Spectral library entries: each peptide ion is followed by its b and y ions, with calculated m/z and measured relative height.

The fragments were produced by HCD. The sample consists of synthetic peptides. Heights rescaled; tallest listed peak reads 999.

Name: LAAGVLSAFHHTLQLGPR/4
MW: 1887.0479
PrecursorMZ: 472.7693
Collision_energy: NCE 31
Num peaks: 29
175.119 40 y1
185.128 380 b2
256.166 20 b3
272.172 50 y2
313.187 50 b4
329.193 210 y3
402.552 10 b12³⁺
412.255 70 b5
442.277 210 y4
455.246 20 y12³⁺
461.267 120 y8²⁺
492.941 60 y13³⁺
525.963 10 y14³⁺
529.796 310 y9²⁺
544.970 20 y15³⁺
568.650 20 y16³⁺
570.336 220 y5
603.325 170 b12²⁺
638.849 200 y11²⁺
682.365 999 y12²⁺
738.907 869 y13²⁺
784.468 290 y7
788.441 80 y14²⁺
808.949 30 b16²⁺
816.952 310 y15²⁺
852.471 30 y16²⁺
921.526 470 y8
1058.585 100 y9
1205.654 30 y10

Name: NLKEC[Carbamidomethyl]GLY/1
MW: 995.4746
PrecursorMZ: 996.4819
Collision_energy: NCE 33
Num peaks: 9
228.134 330 b2
356.229 250 b3
485.272 999 b4
512.217 90 y4
645.302 190 b5
702.324 200 b6
769.355 639 y6
815.408 490 b7
882.439 160 y7

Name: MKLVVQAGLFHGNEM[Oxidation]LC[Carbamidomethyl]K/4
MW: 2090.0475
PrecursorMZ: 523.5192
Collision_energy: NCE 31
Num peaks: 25
147.113 200 y1
236.651 10 b4²⁺
260.143 160 b2
286.185 50 b5²⁺
307.143 480 y2
350.215 50 b6²⁺
373.227 210 b3
420.228 160 y3
472.295 739 b4
502.718 470 y8²⁺
567.263 110 y4
571.364 360 b5
576.252 360 y9²⁺
632.794 140 y10²⁺
654.010 100 y17³⁺
661.305 789 y11²⁺
696.305 60 y5
696.824 999 y12²⁺
699.422 80 b6
760.853 100 y13²⁺
810.348 120 y6
859.921 50 y15²⁺
867.370 500 y7
1004.429 240 y8
1151.497 80 y9

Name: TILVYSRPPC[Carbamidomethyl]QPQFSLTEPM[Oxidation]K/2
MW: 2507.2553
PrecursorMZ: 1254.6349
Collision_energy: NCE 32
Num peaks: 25
147.113 36 y1
215.139 145 b2
294.148 73 y2
328.223 164 b3
391.201 999 y3
427.292 91 b4
520.244 73 y4
621.291 91 y5
734.375 18 y6
821.407 54 y7
833.488 563 b7
844.435 36 b14²⁺
887.951 36 b15²⁺
968.476 36 y8
1059.538 54 b18²⁺
1147.569 36 y19²⁺
1187.624 54 b10
1193.587 73 y10
1315.683 218 b11
1540.794 73 b13
1675.782 91 y14
1687.862 73 b14
1774.895 54 b15
1887.979 73 b16
1989.026 73 b17

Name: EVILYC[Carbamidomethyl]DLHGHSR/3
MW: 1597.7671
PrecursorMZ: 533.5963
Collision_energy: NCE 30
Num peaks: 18
175.119 30 y1
229.118 140 b2
262.151 40 y2
297.149 30 y5²⁺
342.202 30 b3
353.691 50 y6²⁺
399.210 30 y3
411.204 40 y7²⁺
456.231 200 y4
491.220 380 y8²⁺
572.751 999 y9²⁺
593.290 180 y5
629.293 659 y10²⁺
685.835 340 y11²⁺
706.374 70 y6
821.401 140 y7
981.432 130 y8
1144.495 80 y9

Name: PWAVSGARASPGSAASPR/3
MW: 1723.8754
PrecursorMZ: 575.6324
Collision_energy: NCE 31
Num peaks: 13
175.119 10 y1
272.172 10 y2
284.139 250 b2
355.176 130 b3
371.696 10 y8²⁺
454.245 20 b4
492.257 10 b10²⁺
592.810 80 y13²⁺
636.326 310 y14²⁺
685.860 300 y15²⁺
721.379 999 y16²⁺
742.384 30 y8
814.419 360 y17²⁺